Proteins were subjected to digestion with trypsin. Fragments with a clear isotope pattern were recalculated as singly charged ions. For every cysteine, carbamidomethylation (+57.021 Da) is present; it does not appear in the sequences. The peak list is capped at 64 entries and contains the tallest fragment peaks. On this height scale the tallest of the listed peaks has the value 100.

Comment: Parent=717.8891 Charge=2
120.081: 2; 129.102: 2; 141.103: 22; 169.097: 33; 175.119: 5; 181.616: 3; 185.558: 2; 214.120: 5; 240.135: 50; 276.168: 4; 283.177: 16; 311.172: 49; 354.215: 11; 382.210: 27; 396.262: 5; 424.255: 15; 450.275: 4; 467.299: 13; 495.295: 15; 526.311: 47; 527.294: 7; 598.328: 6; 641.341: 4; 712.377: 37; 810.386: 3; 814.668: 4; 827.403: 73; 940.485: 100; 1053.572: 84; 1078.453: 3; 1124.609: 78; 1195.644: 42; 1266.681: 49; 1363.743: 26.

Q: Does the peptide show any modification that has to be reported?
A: No modification to report.

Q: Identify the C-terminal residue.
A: R, that is, arginine.

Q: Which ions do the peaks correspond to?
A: 175.119 (y1 +R) | 276.168 (y2 +T) | 526.311 (y4 +HL) | 641.341 (y5 +D) | 712.377 (y6 +A) | 827.403 (y7 +D) | 940.485 (y8 +L) | 1053.572 (y9 +L) | 527.294 (y9(2+)) | 1124.609 (y10 +A) | 1195.644 (y11 +A) | 598.328 (y11(2+)) | 1266.681 (y12 +A) | 1363.743 (y13 +P) | 169.097 (b2 +AP) | 240.135 (b3 +A) | 311.172 (b4 +A) | 382.210 (b5 +A) | 495.295 (b6 +L) | 141.103 (a2) | 283.177 (a4) | 354.215 (a5) | 467.299 (a6) | 214.120 (int. AAA) | 424.255 (int. PAAAL)

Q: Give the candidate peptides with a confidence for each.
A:
1) APAAALLDADHLTR	confident, 99%

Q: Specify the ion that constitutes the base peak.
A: The signal at m/z 940.485 is annotated y8: the last 8 residues (LDADHLTR), charge 1+.